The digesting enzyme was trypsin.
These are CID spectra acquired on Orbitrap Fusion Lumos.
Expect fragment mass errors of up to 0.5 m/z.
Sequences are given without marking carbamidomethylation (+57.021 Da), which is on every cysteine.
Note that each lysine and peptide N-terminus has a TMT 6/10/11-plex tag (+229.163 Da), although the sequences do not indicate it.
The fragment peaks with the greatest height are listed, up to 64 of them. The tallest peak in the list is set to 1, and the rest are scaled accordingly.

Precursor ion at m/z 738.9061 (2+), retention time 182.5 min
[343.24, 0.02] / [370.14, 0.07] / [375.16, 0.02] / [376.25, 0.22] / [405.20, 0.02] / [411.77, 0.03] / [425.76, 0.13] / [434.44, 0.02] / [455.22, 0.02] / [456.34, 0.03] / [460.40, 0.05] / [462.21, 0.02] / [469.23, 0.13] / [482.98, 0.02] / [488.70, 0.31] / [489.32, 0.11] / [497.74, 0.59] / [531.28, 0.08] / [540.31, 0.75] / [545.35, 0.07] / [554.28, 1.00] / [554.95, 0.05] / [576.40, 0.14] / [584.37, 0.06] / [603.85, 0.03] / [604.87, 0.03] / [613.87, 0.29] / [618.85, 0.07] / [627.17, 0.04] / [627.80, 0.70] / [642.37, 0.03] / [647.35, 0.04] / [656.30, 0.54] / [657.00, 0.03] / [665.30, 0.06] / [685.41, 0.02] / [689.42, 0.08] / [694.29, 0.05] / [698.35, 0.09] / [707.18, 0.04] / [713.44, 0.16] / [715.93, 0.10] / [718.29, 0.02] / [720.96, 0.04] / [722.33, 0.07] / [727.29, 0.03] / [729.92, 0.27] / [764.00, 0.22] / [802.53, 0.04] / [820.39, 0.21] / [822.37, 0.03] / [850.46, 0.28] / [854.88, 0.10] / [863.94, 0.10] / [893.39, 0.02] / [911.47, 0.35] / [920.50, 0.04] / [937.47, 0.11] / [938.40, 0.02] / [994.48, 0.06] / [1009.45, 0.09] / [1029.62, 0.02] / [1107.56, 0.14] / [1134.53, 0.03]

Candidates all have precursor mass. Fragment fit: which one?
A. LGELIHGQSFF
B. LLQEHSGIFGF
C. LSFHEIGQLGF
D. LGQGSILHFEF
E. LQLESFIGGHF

Answer: B, LLQEHSGIFGF. Matches among the b and y ions: 5 for A, 21 for B, 4 for C, 3 for D and 7 for E.

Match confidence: 0.99
Assigned peaks:
343.24: b1
370.14: y3
425.76: b5^2
456.34: b2
469.23: b6^2
497.74: b7^2
540.31: y5
554.28: b8^2
584.37: b3
627.80: b9^2
656.30: b10^2
685.41: a4
713.44: b4
729.92: prec-H2O^2
850.46: b5
893.39: y8
920.50: b6-NH3
937.47: b6
938.40: b6 13C
994.48: b7
1107.56: b8
1134.53: y10